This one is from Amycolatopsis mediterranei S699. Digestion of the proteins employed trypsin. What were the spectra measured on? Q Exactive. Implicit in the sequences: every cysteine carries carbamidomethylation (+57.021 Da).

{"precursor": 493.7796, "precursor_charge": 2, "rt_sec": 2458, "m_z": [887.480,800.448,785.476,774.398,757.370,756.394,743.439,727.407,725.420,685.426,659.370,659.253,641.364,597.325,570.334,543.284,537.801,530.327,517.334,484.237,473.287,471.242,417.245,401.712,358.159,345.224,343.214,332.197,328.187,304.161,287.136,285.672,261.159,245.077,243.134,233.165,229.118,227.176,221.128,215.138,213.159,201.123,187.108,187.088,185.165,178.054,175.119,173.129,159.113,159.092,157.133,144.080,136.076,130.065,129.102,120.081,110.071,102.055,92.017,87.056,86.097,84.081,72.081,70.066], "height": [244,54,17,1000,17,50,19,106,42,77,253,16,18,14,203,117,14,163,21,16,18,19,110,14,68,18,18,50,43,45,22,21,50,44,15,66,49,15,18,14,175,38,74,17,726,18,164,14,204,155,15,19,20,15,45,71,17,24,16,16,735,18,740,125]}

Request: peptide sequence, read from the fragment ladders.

In neutral form, the 2+ precursor at m/z 493.7796 has a mass of 985.545 Da.

From a start of water plus a proton (19.018), the y ions read from the C-terminal end:
y1 175.119: +156.101 = R
y2 304.161: +129.042 = E
y3 417.245: +113.084 = L/I
y4 530.327: +113.082 = L/I
y5 659.370: +129.043 = E
y6 774.398: +115.028 = D
y7 887.480: +113.082 = L/I
From: last y ion; to: whole peptide (MH+); difference: 99.07 = V

b ions read from the N-terminal end; the starting point is a proton (1.007):
b2 213.159: +212.152 = a gap that could be L/I + V
b3 328.187: +115.028 = D

Answer: the peptide is VLDELLER, with calculated mass 985.544 Da. Telling L from I takes more than these masses.

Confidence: 99%
Assignments:
* 72.08 = V immonium
* 86.10 = L/I immonium
* 102.06 = E immonium
* 175.12 = y1
* 185.17 = a2
* 201.12 = LD-28 internal
* 213.16 = b2
* 215.14 = EL-28 internal
* 227.18 = LL internal
* 229.12 = LD internal
* 243.13 = EL internal
* 245.08 = DE internal
* 287.14 = y2-17
* 304.16 = y2
* 328.19 = b3
* 358.16 = LDE internal
* 417.25 = y3
* 471.24 = LDEL internal
* 530.33 = y4
* 641.36 = y5-18
* 659.37 = y5
* 756.39 = y6-18
* 757.37 = y6-17
* 774.40 = y6
* 887.48 = y7